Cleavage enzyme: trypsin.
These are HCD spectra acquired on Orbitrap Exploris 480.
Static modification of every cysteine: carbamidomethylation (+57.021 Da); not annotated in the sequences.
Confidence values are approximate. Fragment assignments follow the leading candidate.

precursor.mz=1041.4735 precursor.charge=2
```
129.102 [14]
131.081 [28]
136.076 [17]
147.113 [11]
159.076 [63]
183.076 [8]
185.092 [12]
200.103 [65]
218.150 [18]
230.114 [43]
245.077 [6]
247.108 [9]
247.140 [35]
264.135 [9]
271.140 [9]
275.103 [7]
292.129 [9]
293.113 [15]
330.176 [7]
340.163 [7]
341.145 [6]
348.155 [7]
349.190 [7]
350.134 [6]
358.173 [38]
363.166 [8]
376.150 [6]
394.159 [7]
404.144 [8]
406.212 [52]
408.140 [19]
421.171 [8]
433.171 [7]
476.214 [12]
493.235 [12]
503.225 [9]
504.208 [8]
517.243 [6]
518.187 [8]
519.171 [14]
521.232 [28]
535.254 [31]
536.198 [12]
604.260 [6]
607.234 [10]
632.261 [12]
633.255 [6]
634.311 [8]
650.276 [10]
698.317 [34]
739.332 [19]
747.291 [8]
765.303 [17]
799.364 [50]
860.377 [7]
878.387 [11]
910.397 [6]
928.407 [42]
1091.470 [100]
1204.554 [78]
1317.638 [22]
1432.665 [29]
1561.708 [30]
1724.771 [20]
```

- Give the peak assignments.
  147.113 → y1 +K
218.150 → y2 +A
349.190 → y3 +M
406.212 → y4 +G
535.254 → y5 +E
698.317 → y6 +Y
799.364 → y7 +T
928.407 → y8 +E
1091.470 → y9 +Y
1204.554 → y10 +I
1317.638 → y11 +I
1432.665 → y12 +D
1561.708 → y13 +E
1724.771 → y14 +Y
159.076 → b2 +SA
230.114 → b3 +A
358.173 → b4 +Q
521.232 → b5 +Y
650.276 → b6 +E
765.303 → b7 +D
878.387 → b8 +I
129.102 → y1-H2O
517.243 → y5-H2O
910.397 → y8-H2O
340.163 → b4-H2O
341.145 → b4-NH3
503.225 → b5-H2O
504.208 → b5-NH3
632.261 → b6-H2O
633.255 → b6-NH3
747.291 → b7-H2O
860.377 → b8-H2O
131.081 → a2
330.176 → a4
200.103 → int. AQ
245.077 → int. ED
264.135 → int. QY-CO
271.140 → int. AAQ
275.103 → int. YE-H2O
292.129 → int. QY
293.113 → int. YE
350.134 → int. YEG
363.166 → int. AQY
376.150 → int. YET-H2O
394.159 → int. YET
408.140 → int. YED
421.171 → int. QYE
536.198 → int. QYED
136.076 → Y immonium

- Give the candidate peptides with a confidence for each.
  SAAQYEDIIYETYEGMAK
P(correct): 99%
Other contenders: -

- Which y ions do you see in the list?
  y1, y2, y3, y4, y5, y6, y7, y8, y9, y10, y11, y12, y13 and y14.